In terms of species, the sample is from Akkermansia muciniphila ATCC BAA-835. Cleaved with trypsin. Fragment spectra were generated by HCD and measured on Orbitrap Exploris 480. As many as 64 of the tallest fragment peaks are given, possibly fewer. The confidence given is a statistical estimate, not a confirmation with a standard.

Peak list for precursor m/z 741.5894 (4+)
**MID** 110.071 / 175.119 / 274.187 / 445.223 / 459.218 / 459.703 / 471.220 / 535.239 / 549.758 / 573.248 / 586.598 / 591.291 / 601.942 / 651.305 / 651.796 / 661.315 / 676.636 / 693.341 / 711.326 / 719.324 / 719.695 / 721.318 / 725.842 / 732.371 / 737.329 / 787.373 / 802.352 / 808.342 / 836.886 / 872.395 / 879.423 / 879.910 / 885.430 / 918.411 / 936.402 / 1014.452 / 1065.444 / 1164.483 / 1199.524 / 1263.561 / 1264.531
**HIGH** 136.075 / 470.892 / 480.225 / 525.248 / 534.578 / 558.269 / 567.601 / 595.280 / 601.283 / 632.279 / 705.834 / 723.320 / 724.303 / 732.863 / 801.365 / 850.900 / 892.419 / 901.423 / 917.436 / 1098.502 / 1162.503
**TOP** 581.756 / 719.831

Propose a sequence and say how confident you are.
GVNRHESHPETGHYVTPEQM[Oxidation]EEEVR [near certain, 99%]

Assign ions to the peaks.
110.07 imm. H, 136.08 imm. Y, 175.12 y1, 274.19 y2, 459.22 b8(2+), 459.70 y7-18(2+), 480.23 b13(3+), 534.58 b14(3+), 549.76 y9-64(2+), 567.60 b15(3+), 573.25 y9-17(2+), 581.76 y9(2+), 601.28 b16(3+), 632.28 y10(2+), 651.31 b12(2+), 661.32 y5, 676.64 b18(3+), 693.34 b6, 711.33 b13-17(2+), 719.32 b19(3+), 719.83 b13(2+), 737.33 p-17(4+), 801.37 b14(2+), 808.34 y6, 850.90 b15(2+), 892.42 b16-18(2+), 901.42 b16(2+), 917.44 b8, 918.41 y7-18, 936.40 y7, 1014.45 b18(2+), 1065.44 y8, 1098.50 y9-64, 1162.50 y9, 1263.56 y10

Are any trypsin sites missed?
Yes: after R4 (1 in all).